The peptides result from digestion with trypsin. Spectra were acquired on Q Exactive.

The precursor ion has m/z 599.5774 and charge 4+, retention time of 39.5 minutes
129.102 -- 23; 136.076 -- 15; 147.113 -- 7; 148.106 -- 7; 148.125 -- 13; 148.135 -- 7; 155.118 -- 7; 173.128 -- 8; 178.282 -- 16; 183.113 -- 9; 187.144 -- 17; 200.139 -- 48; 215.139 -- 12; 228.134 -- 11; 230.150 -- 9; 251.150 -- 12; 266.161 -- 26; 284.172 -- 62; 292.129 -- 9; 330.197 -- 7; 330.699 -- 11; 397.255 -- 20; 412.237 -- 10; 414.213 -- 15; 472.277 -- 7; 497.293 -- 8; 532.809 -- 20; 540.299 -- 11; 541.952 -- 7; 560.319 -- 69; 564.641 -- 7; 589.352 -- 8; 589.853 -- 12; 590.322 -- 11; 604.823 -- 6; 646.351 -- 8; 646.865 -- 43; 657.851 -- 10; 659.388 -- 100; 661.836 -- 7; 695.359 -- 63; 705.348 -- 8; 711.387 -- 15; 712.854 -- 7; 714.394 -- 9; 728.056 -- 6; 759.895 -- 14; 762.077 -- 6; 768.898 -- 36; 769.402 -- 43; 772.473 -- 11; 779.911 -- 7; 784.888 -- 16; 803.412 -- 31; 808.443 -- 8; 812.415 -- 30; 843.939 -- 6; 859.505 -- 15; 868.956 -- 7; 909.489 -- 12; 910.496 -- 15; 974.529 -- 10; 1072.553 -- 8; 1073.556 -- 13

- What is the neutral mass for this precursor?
  First m/z − 1.00728, then × 4: 2394.280 Da.

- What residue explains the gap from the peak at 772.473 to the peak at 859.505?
  Between the peaks lies a gap of 87.032, matching serine (S), for which the residue mass is 87.032.

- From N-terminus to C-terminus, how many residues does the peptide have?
  Its length is 21 residues.

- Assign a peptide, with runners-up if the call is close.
  LTKETIHLGALDEDSIVYIHK, probability 0.99

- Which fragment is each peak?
  147.113,y1+
284.172,y2+
397.255,y3+
560.319,y4+
659.388,y5+
330.197,y5++
772.473,y6+
859.505,y7+
974.529,y8+
215.139,b2+
472.277,b4+
412.237,b7++
497.293,b9++
532.809,b10++
589.352,b11++
646.865,b12++
711.387,b13++
768.898,b14++
812.415,b15++
868.956,b16++
129.102,y1-H2O+
266.161,y2-H2O+
759.895,b14-H2O++
803.412,b15-H2O++
909.489,b17-H2O++
187.144,a2+
230.150,TK internal
251.150,IH internal
414.213,YIH internal
136.076,Y immonium
769.402,b14++ isotope

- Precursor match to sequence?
  Expected m/z 599.5771; deviation +0.4 ppm.

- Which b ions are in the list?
  b2, b4, b7, b9, b10, b11, b12, b13, b14, b15 and b16.

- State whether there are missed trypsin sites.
  1 found, after K3.

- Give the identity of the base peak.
  m/z 659.388, ion y5+, the last 5 residues (VYIHK), charge 1+.